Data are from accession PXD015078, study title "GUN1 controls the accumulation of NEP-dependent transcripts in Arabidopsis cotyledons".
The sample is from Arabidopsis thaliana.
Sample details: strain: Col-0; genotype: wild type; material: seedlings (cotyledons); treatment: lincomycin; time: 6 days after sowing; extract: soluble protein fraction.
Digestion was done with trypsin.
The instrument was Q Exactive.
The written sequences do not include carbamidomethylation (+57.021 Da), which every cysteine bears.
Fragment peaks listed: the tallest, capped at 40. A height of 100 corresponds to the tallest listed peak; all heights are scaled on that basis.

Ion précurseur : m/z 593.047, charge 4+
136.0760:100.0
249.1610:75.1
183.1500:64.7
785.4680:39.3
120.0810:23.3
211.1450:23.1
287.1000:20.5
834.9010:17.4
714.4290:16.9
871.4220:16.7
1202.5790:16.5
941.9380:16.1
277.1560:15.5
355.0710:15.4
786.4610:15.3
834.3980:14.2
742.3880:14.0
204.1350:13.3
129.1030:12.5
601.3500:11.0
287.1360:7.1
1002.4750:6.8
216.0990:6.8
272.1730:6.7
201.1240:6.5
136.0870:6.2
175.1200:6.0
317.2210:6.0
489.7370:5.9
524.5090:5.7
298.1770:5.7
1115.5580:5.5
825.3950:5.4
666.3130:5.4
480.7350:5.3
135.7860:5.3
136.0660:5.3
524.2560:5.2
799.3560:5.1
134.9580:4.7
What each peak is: 204.1350 [y2 +GK], 317.2210 [y3 +I], 742.3880 [y7], 871.4220 [y8 +E], 1002.4750 [y9 +M], 1115.5580 [y10 +L], 1202.5790 [y11 +S], 834.3980 [y16^2], 941.9380 [y18^2 +SQ], 277.1560 [b2 +YL], 129.1030 [y1-18], 825.3950 [y16-18^2], 249.1610 [a2], 183.1500 [int LP-28], 201.1240 [int LS], 211.1450 [int LP], 216.0990 [int SQ], 287.1360 [int SQA], 298.1770 [int PLS], 136.0760 [Imm-Y], 834.9010 [y16^2 isotope]
Assignment: YLPLSQAAEGHSLMESSNHIGK
Match probability: 0.90
PTMs: none; Theoretical neutral mass: 2368.1481 Da; Intensity explained: 68%; Bonds covered: 10 of 21; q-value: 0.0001; Measured neutral mass: 2368.159 Da; Order taken from the database: Y1-L2, P3-L4, S5-Q6, A7-H11, S16-H19, G21-K22